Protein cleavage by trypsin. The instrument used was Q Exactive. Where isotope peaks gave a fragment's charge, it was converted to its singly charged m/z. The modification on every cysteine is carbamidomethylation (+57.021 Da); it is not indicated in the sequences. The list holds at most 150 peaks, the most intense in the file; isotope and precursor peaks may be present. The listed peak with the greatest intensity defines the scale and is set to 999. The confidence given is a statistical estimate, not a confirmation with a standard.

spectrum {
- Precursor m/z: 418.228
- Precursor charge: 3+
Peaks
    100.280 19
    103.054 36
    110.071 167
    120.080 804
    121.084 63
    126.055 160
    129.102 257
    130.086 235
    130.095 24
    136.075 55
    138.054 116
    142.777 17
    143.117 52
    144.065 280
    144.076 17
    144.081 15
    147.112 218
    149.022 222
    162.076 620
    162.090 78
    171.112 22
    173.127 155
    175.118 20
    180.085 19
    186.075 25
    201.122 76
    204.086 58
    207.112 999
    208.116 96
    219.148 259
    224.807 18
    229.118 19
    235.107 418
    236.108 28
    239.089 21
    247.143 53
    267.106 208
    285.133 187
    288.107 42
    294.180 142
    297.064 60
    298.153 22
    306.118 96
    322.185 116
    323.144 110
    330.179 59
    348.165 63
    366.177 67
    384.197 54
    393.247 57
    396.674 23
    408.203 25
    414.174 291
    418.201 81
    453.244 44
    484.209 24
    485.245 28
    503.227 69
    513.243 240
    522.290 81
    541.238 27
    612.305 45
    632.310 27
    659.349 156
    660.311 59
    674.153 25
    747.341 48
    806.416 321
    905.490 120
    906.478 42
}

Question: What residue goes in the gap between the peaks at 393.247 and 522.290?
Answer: That is a gap of 129.043, so it matches glutamate (E) (residue mass 129.043).

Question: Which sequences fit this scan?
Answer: ISFVFHEVFK
Confidence in the match: confident

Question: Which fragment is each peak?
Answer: imm H = 110.071 | imm F = 120.080 | imm F iso1 = 121.084 | y1-H2O = 129.102 | y1-NH3 = 130.086 | y1 = 147.112 | a2 = 173.127 | b2 = 201.122 | y2 = 294.180 | y5++ = 330.179 | internal HEV-H2O = 348.165 | internal HEV = 366.177 | y3 = 393.247 | internal FHE = 414.174 | y7++ = 453.244 | internal VFHE = 513.243 | y4 = 522.290 | y5 = 659.349 | y6 = 806.416 | y7 = 905.490

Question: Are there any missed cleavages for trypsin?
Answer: No missed cleavages.

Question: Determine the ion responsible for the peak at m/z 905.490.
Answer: m/z 905.490 is labelled y7, which refers to the last 7 residues (VFHEVFK), charge 1+.

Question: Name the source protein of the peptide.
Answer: Vacuolar protein sorting-associated protein 1 (DASC09_013730, A0AAV5QIS5, Saccharomycopsis crataegensis), residues 376 to 385.

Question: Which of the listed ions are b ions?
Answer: b2.